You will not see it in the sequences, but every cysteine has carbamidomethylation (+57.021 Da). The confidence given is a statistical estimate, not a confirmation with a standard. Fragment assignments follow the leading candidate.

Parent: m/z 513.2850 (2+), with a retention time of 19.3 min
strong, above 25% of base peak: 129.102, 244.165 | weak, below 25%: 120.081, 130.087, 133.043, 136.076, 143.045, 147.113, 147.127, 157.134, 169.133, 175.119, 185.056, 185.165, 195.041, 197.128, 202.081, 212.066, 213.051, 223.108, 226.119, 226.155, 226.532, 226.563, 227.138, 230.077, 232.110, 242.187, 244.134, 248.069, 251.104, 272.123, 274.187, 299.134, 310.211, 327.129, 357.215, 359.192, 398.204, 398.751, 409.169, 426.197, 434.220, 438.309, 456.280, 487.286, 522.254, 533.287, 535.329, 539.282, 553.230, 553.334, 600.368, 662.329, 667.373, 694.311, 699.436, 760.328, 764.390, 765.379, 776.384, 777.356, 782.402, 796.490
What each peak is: y1-H2O = 129.102, y1-NH3 = 130.087, y1 = 147.113, int. PV-CO = 169.133, int. PV = 197.128, a2 = 202.081, b2-H2O = 212.066, b2-NH3 = 213.051, y2-H2O = 226.155, y2-NH3 = 227.138, b2 = 230.077, int. IK = 242.187, y2 = 244.165, a3 = 299.134, int. PVI = 310.211, b3 = 327.129, int. IKD = 357.215, y3 = 359.192, a4 = 398.204, y7++ = 398.751, b4-NH3 = 409.169, b4 = 426.197, int. PVIK = 438.309, int. VIKD = 456.280, y4 = 487.286, b5-NH3 = 522.254, b5 = 539.282, int. PVIKD = 553.334, y5 = 600.368, b6 = 667.373, y6 = 699.436, b7-H2O = 764.390, b7-NH3 = 765.379, b7 = 782.402, y7 = 796.490
Peptide matches:
* DNPVIKDPK, probability 99%
Chemical formula: C45H76N12O15
Precursor mass error: +0.1 ppm
Matched intensity: 78%
From protein: CRISPR system Cms endoribonuclease Csm3 (Ferpe_1552, H9UDM6)
Protein positions: 37-45
Species: Fervidobacterium pennivorans
Precursor neutral mass: 1024.555 Da
Cleavage: one end was not made by the enzyme
Order not shown by the fragments: D1-N2

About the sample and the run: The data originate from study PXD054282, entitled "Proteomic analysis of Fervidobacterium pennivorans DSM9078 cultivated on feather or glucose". organism=Fervidobacterium pennivorans DSM 9078. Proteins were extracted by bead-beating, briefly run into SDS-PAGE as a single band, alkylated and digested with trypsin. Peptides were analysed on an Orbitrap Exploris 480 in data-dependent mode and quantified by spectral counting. The sample: strain: DSM 9078; genome: CP003260. The digest was prepared with trypsin. Instrument for these spectra: Orbitrap Exploris 480.